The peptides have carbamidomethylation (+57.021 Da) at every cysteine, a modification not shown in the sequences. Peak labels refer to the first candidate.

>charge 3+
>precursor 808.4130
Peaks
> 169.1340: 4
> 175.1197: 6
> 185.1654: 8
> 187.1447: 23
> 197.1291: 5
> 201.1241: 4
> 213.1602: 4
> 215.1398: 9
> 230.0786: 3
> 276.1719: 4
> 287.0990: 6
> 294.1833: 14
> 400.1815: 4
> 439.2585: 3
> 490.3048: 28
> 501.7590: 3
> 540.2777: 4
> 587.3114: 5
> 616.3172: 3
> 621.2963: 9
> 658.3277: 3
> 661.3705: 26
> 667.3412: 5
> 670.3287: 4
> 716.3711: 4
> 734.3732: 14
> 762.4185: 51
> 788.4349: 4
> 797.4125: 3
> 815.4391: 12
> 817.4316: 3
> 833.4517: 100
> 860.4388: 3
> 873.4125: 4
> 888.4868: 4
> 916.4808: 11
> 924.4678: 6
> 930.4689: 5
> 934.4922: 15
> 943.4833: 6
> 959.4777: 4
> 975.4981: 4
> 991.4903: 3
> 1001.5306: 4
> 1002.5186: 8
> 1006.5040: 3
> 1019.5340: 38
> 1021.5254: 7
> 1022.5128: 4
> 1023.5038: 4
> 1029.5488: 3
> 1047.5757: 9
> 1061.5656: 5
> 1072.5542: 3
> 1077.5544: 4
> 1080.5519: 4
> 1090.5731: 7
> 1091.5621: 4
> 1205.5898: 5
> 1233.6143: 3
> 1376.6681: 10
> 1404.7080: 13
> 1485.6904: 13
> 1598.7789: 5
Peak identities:
- b7+, 833.4517
- y7+, 762.4185
- y9+, 1019.5340
- y4+, 490.3048
- y6+, 661.3705
- internal-TI-CO, 187.1447
- b8+, 934.4922
- y2+, 294.1833
- b6+, 734.3732
- b13+, 1404.7080
- b7-H2O+, 815.4391
- b8-H2O+, 916.4808
- y13+, 1376.6681
- b9+, 1047.5757
- internal-TI, 215.1398
- b5+, 621.2963
- internal-LV-CO, 185.1654
- y9-NH3+, 1002.5186
- y10+, 1090.5731
- internal-GND, 287.0990
- y3++, 197.1291
- y11+, 1205.5898
- b12++, 667.3412
- internal-VT, 201.1241
- b2+, 276.1719
- internal-LV, 213.1602
- internal-IGND, 400.1815
- b6-H2O+, 716.3711
- y9-H2O+, 1001.5306
- b12-H2O++, 658.3277
- y10-H2O+, 1072.5542
- internal-ND, 230.0786
- y9-NH3++, 501.7590
Interpretation: FKETDLVTIGNDAWATGNPVFK, 99%
Formula: C111H167N27O34
Calculated monoisotopic mass: 2422.2169 Da
Precursor mass error: +0.1 ppm
Share of listed intensity explained: 77%
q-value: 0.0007
Order not shown by the fragments: F1-K2, E3-D5, G10-N11, W14-A15, G17-N18, F21-K22

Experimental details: The material is from Enterobacter cloacae. Experimental condition: strain: ATCC 23355; material: cell lysate; extract: streptavidin enrichment of click-labelled proteins. enzyme=trypsin. For these measurements the instrument was Q Exactive Plus. The peak lists were processed by MaxQuant, which moves fragments of known charge to their 1+ m/z.